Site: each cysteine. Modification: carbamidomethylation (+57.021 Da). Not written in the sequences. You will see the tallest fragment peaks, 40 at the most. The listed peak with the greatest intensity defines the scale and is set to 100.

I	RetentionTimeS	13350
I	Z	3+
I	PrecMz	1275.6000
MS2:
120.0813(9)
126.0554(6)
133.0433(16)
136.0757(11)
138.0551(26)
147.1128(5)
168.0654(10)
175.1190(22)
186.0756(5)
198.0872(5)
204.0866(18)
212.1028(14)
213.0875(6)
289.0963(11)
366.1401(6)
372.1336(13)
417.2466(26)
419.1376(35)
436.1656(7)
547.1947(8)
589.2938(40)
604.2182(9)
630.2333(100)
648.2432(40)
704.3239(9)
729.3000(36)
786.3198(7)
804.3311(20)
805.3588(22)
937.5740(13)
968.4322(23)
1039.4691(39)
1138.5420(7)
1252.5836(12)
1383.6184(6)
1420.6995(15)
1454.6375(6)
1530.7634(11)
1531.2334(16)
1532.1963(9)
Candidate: QFCQTVGYPCVVRPSYVLSGAAMNVAYTDGDLER as its M+1 isotope (confidence 0.85) / another sequence or form (confidence 0.15)
Mods: only the fixed ones | Monoisotopic mass: 3822.7804 Da | Backbone bonds with an ion: 12 of 33 | Source protein: Multifunctional protein CAD (CAD, P27708) | Species: Homo sapiens | Precursor neutral mass: 3823.778 Da (M+1 peak)
Labelled peaks: 648.2432 -> b5-NH3 | 589.2938 -> y5 | 1039.4691 -> y9 | 419.1376 -> b3-NH3 | 417.2466 -> y3 | 968.4322 -> y8 | 805.3588 -> y7 | 175.1190 -> y1 | 804.3311 -> b7-NH3 | 133.0433 -> imm. C(cam) | 1420.6995 -> y26 2+ | 1252.5836 -> y11 | 289.0963 -> int(CQ) | 136.0757 -> imm. Y | 704.3239 -> y6 | 120.0813 -> imm. F | 547.1947 -> b4-NH3 | 436.1656 -> b3 | 1138.5420 -> y10 | 1383.6184 -> y12

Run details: In terms of species, the sample is from Homo sapiens. The peptides result from digestion with trypsin. The peptide ions were fragmented by HCD.